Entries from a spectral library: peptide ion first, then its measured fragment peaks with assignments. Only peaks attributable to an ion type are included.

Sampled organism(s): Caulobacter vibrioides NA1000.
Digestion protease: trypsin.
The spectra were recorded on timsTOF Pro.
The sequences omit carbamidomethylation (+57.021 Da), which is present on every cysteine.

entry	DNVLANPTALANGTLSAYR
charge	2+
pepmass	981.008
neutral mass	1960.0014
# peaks
#1 329.140 Th / 197 b3+
#2 442.230 Th / 296 b4+
#3 496.243 Th / 256 y4+
#4 513.262 Th / 974 b5+
#5 610.278 Th / 359 b6-NH3+
#6 627.309 Th / 677 b6+
#7 658.844 Th / 116 y13-H2O++
#8 710.381 Th / 114 y6+
#9 767.404 Th / 448 y7+
#10 808.425 Th / 143 y16-NH3++
#11 825.410 Th / 150 b8+
#12 881.447 Th / 271 y8+
#13 896.448 Th / 170 b9+
#14 952.491 Th / 455 y9+
#15 1334.698 Th / 341 y13+
#16 1960.999 Th / 1000 precursor+
ID confidence: almost certain, 99%

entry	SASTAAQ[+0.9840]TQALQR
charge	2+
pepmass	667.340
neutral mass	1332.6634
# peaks
#1 303.178 Th / 82 y2+
#2 329.142 Th / 132 b4-H2O+
#3 416.259 Th / 162 y3+
#4 418.193 Th / 315 b5+
#5 487.294 Th / 125 y4+
#6 489.230 Th / 62 b6+
#7 544.791 Th / 69 y10++
#8 579.792 Th / 303 y11-NH3++
#9 600.264 Th / 82 b7-H2O+
#10 601.257 Th / 95 b7-NH3+
#11 615.354 Th / 435 y5+
#12 698.384 Th / 119 y6-H2O+
#13 716.404 Th / 749 y6+
#14 845.443 Th / 376 y7+
#15 898.466 Th / 70 y8-H2O+
#16 899.451 Th / 76 y8-NH3+
#17 916.483 Th / 1000 y8+
#18 969.504 Th / 161 y9-H2O+
#19 987.526 Th / 386 y9+
ID confidence: almost certain, 99%